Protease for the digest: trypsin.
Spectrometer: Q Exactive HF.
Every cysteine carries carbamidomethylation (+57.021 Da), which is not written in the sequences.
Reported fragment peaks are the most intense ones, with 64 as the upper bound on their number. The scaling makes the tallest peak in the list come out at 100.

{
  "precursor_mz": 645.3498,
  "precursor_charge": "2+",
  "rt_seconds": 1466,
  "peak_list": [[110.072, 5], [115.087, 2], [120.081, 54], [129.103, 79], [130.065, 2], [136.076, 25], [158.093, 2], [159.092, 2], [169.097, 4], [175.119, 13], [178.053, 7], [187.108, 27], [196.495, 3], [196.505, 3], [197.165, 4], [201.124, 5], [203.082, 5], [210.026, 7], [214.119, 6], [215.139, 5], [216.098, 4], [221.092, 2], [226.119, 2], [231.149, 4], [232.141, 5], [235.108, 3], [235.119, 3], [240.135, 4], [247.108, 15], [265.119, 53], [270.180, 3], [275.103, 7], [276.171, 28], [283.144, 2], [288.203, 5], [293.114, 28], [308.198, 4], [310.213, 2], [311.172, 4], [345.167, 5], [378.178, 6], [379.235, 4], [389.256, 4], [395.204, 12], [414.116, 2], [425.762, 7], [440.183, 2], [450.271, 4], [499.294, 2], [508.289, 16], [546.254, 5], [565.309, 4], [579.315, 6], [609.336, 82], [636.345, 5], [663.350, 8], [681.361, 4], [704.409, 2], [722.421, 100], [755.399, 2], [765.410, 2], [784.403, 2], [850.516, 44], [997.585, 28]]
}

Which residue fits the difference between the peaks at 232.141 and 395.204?
Between the peaks lies a gap of 163.063, matching tyrosine (Y), for which the residue mass is 163.063.

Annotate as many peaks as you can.
120.081 Imm-F, 136.076 Imm-Y, 158.093 y1-NH3, 175.119 y1, 215.139 internal IT, 221.092 internal YG, 232.141 y2, 265.119 a2, 275.103 b2-H2O, 276.171 internal FK, 293.114 b2, 378.178 y3-NH3, 389.256 internal FKI, 395.204 y3, 425.762 y7^2+, 440.183 b3, 499.294 y8^2+, 508.289 y4, 609.336 y5, 636.345 parent-H2O^2+, 663.350 b5-H2O, 681.361 b5, 704.409 y6-H2O, 722.421 y6, 850.516 y7, 997.585 y8

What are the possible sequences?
{"EYFKITLYGR": "high, 99%"}

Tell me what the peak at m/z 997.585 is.
mz=997.585; ion=y8; description=the last 8 residues (FKITLYGR), charge 1+

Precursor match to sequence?
The calculated value is m/z 645.3481, and the resulting error is +2.7 ppm.

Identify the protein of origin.
Neutrophil gelatinase-associated lipocalin (LCN2, P80188), residues 151 to 160.

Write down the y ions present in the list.
y1, y2, y3, y4, y5, y6, y7 and y8.